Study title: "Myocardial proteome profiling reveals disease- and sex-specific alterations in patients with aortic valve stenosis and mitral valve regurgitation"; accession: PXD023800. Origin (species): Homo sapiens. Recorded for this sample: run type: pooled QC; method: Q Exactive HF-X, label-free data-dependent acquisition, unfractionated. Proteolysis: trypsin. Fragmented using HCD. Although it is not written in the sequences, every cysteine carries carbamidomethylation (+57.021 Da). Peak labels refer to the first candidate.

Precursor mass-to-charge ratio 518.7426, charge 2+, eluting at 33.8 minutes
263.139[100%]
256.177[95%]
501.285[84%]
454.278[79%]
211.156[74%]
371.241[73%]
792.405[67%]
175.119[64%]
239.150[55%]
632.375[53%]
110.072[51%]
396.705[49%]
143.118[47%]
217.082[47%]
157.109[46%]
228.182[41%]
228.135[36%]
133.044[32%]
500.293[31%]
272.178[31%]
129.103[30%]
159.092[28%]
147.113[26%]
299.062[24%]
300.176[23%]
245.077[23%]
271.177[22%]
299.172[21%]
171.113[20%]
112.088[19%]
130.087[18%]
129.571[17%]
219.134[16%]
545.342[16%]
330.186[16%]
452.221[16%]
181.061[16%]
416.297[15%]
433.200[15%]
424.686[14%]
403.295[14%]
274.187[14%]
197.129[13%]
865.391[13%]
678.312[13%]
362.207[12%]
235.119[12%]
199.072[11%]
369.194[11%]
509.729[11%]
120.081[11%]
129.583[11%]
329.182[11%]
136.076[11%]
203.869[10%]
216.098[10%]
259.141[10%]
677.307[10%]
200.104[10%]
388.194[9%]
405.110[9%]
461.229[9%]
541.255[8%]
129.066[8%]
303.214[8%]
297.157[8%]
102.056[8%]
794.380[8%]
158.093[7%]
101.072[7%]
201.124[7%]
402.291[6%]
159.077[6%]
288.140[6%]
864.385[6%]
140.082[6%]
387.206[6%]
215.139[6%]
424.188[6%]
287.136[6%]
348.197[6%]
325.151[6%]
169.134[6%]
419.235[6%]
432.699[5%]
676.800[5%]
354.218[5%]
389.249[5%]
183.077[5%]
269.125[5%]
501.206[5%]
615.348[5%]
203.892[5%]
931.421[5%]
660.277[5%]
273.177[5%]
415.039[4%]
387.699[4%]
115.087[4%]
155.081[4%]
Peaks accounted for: {"175.119": "y1", "303.214": "y2", "416.297": "y3", "545.342": "y4", "273.177": "y4²⁺", "632.375": "y5", "792.405": "y6", "396.705": "y6²⁺", "461.229": "y7²⁺", "245.077": "b2", "405.110": "b3", "157.109": "y1-H2O", "158.093": "y1-NH3", "615.348": "y5-NH3", "387.699": "y6-H2O²⁺", "388.194": "y6-NH3²⁺", "452.221": "y7-H2O²⁺", "217.082": "a2", "102.056": "imm(E)", "112.088": "imm(R-NH3)", "133.044": "imm(C(cam))"}
Interpretation: DECSELKR (0.99)
Modifications: only the fixed ones
Error: +5.0 ppm
Intensity explained: 25%
Source protein: Myosin-7 (MYH7, P12883)
Protein's organism: Homo sapiens
Cleavage: one end was not made by the enzyme